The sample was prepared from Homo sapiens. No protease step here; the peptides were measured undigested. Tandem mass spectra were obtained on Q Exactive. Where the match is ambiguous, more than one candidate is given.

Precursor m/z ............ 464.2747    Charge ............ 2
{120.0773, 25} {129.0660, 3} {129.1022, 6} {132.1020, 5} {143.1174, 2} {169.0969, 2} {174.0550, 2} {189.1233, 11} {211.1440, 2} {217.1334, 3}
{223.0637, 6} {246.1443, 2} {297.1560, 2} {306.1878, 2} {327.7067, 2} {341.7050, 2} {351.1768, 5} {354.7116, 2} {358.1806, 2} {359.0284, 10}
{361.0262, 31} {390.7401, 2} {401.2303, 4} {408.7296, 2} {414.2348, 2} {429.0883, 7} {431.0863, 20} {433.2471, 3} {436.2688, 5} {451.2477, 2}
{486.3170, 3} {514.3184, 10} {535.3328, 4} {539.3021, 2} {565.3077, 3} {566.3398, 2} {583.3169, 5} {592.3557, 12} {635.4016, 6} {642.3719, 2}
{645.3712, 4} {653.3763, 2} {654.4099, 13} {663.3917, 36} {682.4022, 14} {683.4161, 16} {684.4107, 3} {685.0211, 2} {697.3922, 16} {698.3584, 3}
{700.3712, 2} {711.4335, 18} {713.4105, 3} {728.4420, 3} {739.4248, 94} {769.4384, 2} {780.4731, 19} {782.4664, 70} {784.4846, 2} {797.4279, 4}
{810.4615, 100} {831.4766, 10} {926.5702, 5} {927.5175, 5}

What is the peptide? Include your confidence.
FPRLPAGAV (0.99)

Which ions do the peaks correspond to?
810.46	b8
739.42	b7
782.47	a8
780.47	y8
711.43	a7
683.42	y7
682.40	b6
654.41	a6
592.36	int. PRLPAG
189.12	y2
514.32	b4
535.33	int. PRLPA
401.23	b3
217.13	a2
129.07	int. AG
486.32	a4
390.74	y8++
169.10	int. PA
414.23	y5
341.71	b6++
246.14	y3
306.19	b5++
211.14	int. LP
297.16	int. PAGA

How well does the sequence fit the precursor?
Computed m/z 464.2742, giving +1.1 ppm error.

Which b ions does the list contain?
b3, b4, b5, b6, b7 and b8.

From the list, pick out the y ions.
y2, y3, y5, y7 and y8.